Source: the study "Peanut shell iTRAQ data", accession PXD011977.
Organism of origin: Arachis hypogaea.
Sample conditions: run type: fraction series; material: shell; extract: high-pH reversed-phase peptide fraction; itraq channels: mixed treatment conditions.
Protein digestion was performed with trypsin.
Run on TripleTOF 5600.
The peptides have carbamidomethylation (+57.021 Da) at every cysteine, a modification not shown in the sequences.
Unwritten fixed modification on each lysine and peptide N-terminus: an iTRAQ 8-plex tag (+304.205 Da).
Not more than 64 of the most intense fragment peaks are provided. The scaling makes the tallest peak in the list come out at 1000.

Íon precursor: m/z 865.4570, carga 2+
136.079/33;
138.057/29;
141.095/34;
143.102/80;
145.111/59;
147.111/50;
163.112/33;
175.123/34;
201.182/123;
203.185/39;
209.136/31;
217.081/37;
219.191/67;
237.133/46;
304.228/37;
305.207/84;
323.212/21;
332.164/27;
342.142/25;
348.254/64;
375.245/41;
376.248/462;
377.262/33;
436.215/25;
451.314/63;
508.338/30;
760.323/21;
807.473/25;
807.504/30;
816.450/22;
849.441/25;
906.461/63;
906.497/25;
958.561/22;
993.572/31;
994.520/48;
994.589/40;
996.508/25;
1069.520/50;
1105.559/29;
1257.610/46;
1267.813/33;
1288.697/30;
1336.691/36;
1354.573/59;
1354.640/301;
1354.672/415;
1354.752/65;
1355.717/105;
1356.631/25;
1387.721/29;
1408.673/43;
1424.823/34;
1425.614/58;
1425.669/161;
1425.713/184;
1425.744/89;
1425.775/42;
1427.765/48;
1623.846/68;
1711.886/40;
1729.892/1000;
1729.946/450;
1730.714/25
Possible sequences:
1. APSTYGGGLSVSSSR: 90%
Precursor error: +2.6 ppm
Backbone bonds with an ion: 6 of 14
Protein match: Keratin, type I cytoskeletal 14 (KRT14, P02533)
Residues: 42-56
Taxon: Homo sapiens
Neutral mass: 1728.899 Da
Order taken from the database: S3-T4, G7-V11, S12-R15
What each peak is:
436.215  y4
849.441  y9
906.461  y10
1069.520  y11
1257.610  y13
1354.672  y14
376.248  b1
348.254  a1
1729.892  prec